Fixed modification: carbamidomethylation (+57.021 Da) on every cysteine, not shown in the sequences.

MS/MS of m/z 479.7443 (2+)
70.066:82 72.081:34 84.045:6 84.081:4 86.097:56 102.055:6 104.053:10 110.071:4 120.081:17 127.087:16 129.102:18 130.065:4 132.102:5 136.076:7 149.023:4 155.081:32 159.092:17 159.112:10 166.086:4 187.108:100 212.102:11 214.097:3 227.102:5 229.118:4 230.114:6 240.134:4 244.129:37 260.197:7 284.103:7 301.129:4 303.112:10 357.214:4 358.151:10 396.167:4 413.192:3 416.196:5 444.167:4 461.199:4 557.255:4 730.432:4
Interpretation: WNGMILGPA (confidence 98%)
Chemical formula: C44H67N11O11S; Mass error: -0.2 ppm; Source protein: UBC core domain-containing protein (NEMVEDRAFT_v1g195236, A7T0T9); Location: 45-53; Organism: Nematostella vectensis; Observed mass: 957.474 Da; Stretches of unproven order: W1-N2, M4-I5, P8-A9
Ion assignments:
70.066 82 P immonium
72.081 34 n/a
84.045 6 n/a
84.081 4 n/a
86.097 56 L/I immonium
102.055 6 n/a
104.053 10 M immonium
110.071 4 n/a
120.081 17 n/a
127.087 16 internal-GP-CO
129.102 18 n/a
130.065 4 n/a
132.102 5 n/a
136.076 7 n/a
149.023 4 n/a
155.081 32 internal-GP
159.092 17 W immonium
159.112 10 n/a
166.086 4 n/a
187.108 100 y2+
212.102 11 n/a
214.097 3 n/a
227.102 5 n/a
229.118 4 n/a
230.114 6 n/a
240.134 4 n/a
244.129 37 y3+
260.197 7 n/a
284.103 7 b2-NH3+
301.129 4 b2+
303.112 10 internal-NGM
357.214 4 y4+
358.151 10 b3+
396.167 4 n/a
413.192 3 n/a
416.196 5 internal-NGMI
444.167 4 n/a
461.199 4 n/a
557.255 4 n/a
730.432 4 n/a

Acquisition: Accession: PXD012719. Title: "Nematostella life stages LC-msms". The sample originates from Nematostella vectensis. Proteolysis was carried out with trypsin. Recorded on Q Exactive. Fragment m/z values are singly charged equivalents where a charge could be assigned, and as recorded otherwise.